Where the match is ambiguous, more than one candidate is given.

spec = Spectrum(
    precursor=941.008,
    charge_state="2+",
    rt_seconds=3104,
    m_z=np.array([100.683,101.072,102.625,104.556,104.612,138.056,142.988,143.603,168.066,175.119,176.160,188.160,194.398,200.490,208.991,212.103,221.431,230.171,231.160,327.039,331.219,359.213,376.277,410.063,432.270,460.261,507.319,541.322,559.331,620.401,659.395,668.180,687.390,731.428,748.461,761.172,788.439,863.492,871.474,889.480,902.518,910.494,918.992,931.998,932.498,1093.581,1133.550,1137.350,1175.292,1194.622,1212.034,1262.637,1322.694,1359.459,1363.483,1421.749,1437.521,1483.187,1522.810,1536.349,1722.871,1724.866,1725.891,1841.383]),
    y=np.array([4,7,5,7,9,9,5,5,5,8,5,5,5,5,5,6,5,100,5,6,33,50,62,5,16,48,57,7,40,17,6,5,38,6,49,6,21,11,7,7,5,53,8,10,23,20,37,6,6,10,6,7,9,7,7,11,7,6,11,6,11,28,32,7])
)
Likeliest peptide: [+229.1629]-ETVQTTEDQLMK[+229.1629]
Estimated probability: 0.99
Competing matches: none
Molecular formula: C74[13C]8H139N17[15N]2O28S | Explained intensity: 69% | Bond coverage: 11 of 11 | Organism: Oreochromis niloticus | Observed mass: 1880.001 Da
Fragment matches: 101.072: Imm-Q, 230.171: intact tag, 331.219: a1+, 359.213: b1+, 376.277: y1+, 432.270: a2+, 460.261: b2+, 507.319: y2+, 541.322: b3-H2O+, 559.331: b3+, 620.401: y3+, 659.395: a4+, 687.390: b4+, 731.428: y4-NH3+, 748.461: y4+, 788.439: b5+, 863.492: y5+, 871.474: b6-H2O+, 889.480: b6+, 931.998: precursor-H2O++, 932.498: precursor-NH3++, 1093.581: y7+, 1133.550: b8+, 1194.622: y8+, 1322.694: y9+, 1421.749: y10+, 1522.810: y11+

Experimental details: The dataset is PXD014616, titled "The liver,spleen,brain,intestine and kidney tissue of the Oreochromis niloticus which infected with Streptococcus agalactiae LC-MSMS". The sample originates from Oreochromis niloticus niloticus. Experimental condition: fraction: 5. Protein digestion was performed with trypsin. Fragmentation: HCD; instrument: Q Exactive.